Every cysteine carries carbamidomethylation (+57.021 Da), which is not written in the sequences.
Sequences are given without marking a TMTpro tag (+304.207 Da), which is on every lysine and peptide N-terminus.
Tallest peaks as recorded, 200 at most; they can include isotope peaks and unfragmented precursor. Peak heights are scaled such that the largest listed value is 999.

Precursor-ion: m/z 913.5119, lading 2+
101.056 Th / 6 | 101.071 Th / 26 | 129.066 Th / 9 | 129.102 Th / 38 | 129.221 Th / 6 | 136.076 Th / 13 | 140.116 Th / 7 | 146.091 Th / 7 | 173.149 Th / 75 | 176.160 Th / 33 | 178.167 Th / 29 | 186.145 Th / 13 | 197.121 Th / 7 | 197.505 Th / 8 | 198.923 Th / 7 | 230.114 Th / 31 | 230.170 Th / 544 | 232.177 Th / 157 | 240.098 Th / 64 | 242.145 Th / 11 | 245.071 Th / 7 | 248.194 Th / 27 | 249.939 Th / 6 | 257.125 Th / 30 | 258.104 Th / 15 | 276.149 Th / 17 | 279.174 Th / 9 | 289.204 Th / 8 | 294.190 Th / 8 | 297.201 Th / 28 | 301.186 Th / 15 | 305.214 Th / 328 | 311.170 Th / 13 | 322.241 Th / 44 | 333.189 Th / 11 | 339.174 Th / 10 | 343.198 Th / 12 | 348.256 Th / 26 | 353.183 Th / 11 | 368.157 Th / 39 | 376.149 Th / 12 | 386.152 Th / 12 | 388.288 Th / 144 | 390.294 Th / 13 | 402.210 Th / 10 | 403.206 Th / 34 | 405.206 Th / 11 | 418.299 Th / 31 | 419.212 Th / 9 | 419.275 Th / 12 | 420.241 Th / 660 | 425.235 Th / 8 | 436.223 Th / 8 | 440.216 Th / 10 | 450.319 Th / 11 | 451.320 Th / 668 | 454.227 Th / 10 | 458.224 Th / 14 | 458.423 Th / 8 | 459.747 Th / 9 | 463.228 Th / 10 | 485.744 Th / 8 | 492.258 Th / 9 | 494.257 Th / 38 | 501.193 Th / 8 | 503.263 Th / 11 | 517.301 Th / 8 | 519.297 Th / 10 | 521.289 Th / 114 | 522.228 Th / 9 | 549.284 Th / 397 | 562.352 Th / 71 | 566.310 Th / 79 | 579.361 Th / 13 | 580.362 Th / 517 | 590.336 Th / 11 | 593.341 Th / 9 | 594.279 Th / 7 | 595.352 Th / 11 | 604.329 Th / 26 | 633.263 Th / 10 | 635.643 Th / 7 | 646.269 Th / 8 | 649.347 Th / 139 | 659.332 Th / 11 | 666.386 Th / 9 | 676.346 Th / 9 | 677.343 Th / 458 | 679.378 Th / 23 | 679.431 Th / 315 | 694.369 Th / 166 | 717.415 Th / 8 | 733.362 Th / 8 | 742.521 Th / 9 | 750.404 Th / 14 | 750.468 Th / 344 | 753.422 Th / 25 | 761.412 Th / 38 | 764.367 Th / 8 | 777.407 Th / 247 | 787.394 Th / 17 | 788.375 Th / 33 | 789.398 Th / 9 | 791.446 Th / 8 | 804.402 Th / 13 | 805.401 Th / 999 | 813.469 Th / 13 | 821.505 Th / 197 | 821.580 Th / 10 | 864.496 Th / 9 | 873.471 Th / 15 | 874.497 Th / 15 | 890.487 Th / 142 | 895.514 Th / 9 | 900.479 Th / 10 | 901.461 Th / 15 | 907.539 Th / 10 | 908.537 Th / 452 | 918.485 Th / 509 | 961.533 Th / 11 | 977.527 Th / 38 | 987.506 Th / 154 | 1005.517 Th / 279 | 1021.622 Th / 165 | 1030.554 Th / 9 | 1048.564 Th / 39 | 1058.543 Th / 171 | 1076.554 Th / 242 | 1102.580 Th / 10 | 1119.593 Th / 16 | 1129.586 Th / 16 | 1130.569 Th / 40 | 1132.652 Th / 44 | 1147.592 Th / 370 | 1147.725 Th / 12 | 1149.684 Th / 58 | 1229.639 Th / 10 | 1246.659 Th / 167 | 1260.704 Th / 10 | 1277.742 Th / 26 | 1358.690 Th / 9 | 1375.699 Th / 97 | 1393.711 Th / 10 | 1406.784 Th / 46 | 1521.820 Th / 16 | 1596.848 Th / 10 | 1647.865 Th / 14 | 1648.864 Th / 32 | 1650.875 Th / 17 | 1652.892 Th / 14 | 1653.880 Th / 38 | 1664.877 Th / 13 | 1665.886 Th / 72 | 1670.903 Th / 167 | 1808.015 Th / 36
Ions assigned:
  451.320 y1
  580.362 y2
  679.431 y3
  750.468 y4
  821.505 y5
  908.537 y6
  1021.622 y7
  1149.684 y8
  1277.742 y9
  1406.784 y10
  420.241 b1
  549.284 b2
  677.343 b3
  805.401 b4
  918.485 b5
  1005.517 b6
  1076.554 b7
  1147.592 b8
  1246.659 b9
  1375.699 b10
  562.352 y2-H2O
  1132.652 y8-NH3
  1260.704 y9-NH3
  659.332 b3-H2O
  787.394 b4-H2O
  788.375 b4-NH3
  900.479 b5-H2O
  901.461 b5-NH3
  987.506 b6-H2O
  1058.543 b7-H2O
  1129.586 b8-H2O
  1130.569 b8-NH3
  1229.639 b9-NH3
  521.289 a2
  649.347 a3
  777.407 a4
  890.487 a5
  977.527 a6
  1048.564 a7
  1119.593 a8
  230.114 int SAA
  257.125 int QQ
  343.198 int ISAA
  101.071 immonium Q
  305.214 whole tag
Plausible peptides: {"DEQQISAAVEK": 0.99}
Formula: C66[13C]14H134N16[15N]4O27
Theoretical neutral mass: 1825.0078 Da
Intensity explained: 75%
Backbone bonds with an ion: 10 of 10
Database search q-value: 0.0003
Protein: Hydroxysteroid dehydrogenase-like protein 2 (HSDL2, Q6YN16)
Position in protein: 77-87
Organism: Homo sapiens
Order not fixed by the main ion series: none

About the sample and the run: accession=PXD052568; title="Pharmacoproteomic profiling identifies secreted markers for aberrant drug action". The sample derives from Homo sapiens. Sample details: strain: HepaRG. Protease for the digest: trypsin.